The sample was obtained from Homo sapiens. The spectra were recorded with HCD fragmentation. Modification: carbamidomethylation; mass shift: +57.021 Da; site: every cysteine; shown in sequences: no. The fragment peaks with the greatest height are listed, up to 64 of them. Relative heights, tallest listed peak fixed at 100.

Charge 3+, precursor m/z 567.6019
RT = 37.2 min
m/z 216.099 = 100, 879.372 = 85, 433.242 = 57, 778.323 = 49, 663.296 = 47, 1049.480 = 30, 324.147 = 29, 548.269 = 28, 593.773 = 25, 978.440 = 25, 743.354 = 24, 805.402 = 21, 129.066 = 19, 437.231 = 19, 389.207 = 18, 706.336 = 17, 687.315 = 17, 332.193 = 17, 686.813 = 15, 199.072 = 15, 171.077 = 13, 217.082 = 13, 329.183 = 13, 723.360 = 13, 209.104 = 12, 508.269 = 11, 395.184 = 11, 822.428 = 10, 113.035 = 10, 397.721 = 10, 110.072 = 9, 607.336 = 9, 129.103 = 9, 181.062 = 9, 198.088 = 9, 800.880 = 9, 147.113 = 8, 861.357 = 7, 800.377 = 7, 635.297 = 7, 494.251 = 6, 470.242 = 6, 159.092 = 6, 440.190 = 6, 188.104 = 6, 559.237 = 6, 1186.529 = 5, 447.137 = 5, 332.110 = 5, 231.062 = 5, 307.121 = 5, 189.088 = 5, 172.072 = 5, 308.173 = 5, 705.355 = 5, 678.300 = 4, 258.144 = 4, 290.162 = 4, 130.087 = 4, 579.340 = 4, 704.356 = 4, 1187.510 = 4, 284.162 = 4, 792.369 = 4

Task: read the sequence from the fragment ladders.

The neutral mass of the precursor (m/z 567.6019, 3+) is 1699.784 Da.

y ions read from the C-terminal end; the starting point is water plus a proton (19.018):
y1 147.113: +128.095 = K
y3 332.193: +185.080 = a gap that could be A + N, or G + Q
y4 433.242: +101.049 = T
y5 548.269: +115.027 = D
y6 663.296: +115.027 = D
y7 778.323: +115.027 = D
y8 879.372: +101.049 = T
y9 978.440: +99.068 = V
y10 1049.480: +71.040 = A
y11 1186.529: +137.049 = H
What is left from the last y ion to MH+: 514.26 = an unresolved gap

b series | from N-terminus | start H+ (1.007):
b2 216.099: +215.092 = a gap that could be N + T, or Q + S
b3 329.183: +113.084 = L/I
b 723.360: +394.177 = an unresolved gap
b 822.428: +99.068 = V

Across the two ladders, b 329.183 to the complement of y 1186.529: 186.09 = W

So far the sequence reads <gap 215.092>LWHAVTDDDT<gap 185.080>K, with masses in place of the unread parts. Mass does not tell L from I, so L stands for either.

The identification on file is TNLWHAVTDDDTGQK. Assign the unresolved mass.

215.092 Da is TN, whose residues add up to 215.091.
185.080 Da is GQ, whose residues add up to 185.080.
Total: 1699.780 Da calculated, 1699.784 Da from the precursor.

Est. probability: 99%
Marked peaks: 110.072 -> Imm-H; 129.103 -> y1-H2O; 130.087 -> y1-NH3; 147.113 -> y1; 159.092 -> Imm-W; 188.104 -> a2; 189.088 -> int(TD-CO); 198.088 -> b2-H2O; 199.072 -> b2-NH3; 209.104 -> int(HA); 216.099 -> b2; 217.082 -> int(TD); 231.062 -> int(DD); 258.144 -> y2-NH3; 308.173 -> int(HAV); 324.147 -> int(WH); 329.183 -> b3; 332.110 -> int(TDD); 332.193 -> y3; 395.184 -> int(WHA); 433.242 -> y4; 437.231 -> int(LWH); 440.190 -> y8^2+; 447.137 -> int(TDDD); 494.251 -> int(WHAV); 508.269 -> int(LWHA); 548.269 -> y5; 593.773 -> y11^2+; 635.297 -> b5-NH3; 663.296 -> y6; 678.300 -> y12-NH3^2+; 686.813 -> y12^2+; 687.315 -> y12^2+ iso1; 705.355 -> b6-H2O; 706.336 -> b6-NH3; 723.360 -> b6; 743.354 -> y13^2+; 778.323 -> y7; 800.377 -> y14^2+; 800.880 -> y14^2+ iso1; 805.402 -> b7-NH3; 822.428 -> b7; 861.357 -> y8-H2O; 879.372 -> y8; 978.440 -> y9; 1049.480 -> y10; 1186.529 -> y11